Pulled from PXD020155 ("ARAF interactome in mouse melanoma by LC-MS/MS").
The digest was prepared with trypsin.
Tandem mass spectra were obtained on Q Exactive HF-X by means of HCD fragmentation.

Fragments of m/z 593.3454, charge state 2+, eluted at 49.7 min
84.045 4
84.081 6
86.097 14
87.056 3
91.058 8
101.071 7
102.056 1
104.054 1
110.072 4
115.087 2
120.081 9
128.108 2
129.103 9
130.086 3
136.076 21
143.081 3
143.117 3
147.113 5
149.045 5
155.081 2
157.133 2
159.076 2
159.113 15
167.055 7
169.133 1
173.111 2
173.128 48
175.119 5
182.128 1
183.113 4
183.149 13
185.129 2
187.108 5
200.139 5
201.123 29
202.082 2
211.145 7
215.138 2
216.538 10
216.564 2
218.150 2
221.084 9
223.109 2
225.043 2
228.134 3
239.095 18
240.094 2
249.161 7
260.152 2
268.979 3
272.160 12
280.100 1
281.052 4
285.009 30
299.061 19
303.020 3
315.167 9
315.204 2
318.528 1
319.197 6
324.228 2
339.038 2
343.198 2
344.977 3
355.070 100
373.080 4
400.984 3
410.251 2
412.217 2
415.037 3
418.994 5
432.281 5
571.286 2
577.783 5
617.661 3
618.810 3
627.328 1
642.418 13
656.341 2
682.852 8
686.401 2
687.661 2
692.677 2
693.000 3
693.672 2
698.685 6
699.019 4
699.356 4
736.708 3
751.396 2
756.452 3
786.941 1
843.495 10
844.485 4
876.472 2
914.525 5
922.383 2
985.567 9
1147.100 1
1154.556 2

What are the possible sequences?
SLAASNPILTAK, probability 99%

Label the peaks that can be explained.
- 84.081: imm(K-NH3)
- 86.097: imm(L/I)
- 87.056: imm(N)
- 129.103: y1-H2O
- 130.086: y1-NH3
- 147.113: y1
- 173.128: a2
- 183.113: b2-H2O
- 200.139: y2-H2O
- 201.123: b2
- 218.150: y2
- 272.160: b3
- 315.204: a4
- 319.197: y3
- 324.228: int(PIL)
- 343.198: b4
- 412.217: b5-H2O
- 432.281: y4
- 642.418: y6
- 843.495: y8
- 914.525: y9
- 985.567: y10